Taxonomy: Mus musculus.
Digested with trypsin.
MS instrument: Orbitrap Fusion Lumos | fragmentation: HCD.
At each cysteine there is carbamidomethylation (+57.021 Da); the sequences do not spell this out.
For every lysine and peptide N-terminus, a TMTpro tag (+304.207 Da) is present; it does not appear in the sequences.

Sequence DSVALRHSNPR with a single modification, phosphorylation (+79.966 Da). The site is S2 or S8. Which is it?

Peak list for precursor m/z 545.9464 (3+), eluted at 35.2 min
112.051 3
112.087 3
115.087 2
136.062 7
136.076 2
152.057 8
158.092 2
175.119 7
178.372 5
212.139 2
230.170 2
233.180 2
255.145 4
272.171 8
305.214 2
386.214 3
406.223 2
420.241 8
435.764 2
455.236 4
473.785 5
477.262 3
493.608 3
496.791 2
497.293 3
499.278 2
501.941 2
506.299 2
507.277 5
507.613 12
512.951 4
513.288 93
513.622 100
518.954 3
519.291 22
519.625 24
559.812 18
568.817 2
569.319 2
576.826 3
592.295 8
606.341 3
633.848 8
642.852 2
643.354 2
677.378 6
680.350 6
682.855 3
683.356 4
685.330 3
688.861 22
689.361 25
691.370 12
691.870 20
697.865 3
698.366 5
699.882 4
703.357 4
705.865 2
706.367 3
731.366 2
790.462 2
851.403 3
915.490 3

On the basis of b(6)²⁺ at 473.785, b(2) at 507.277 and b(4) at 677.378, the site that fits is S8, not S2. The modification lies on S8, hence DSVALRHS[Phospho]NPR.

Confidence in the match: 0.99
Labelled peaks: 175.119 y(1), 272.171 y(2), 386.214 y(3), 420.241 b(1), 507.277 b(2), 606.341 b(3), 677.378 b(4), 790.462 b(5), 473.785 b(6)²⁺, 731.366 b(10)²⁺, 158.092 y(1)-NH3, 255.145 y(2)-NH3, 455.236 y(4)-H3PO4, 592.295 y(5)-H3PO4, 559.812 y(10)-H3PO4²⁺, 576.826 b(8)-H3PO4²⁺, 633.848 b(9)-H3PO4²⁺, 513.288 precursor-H3PO4³⁺, 112.087 Imm-R-NH3, 305.214 tag ion, 513.622 precursor-H3PO4³⁺ iso1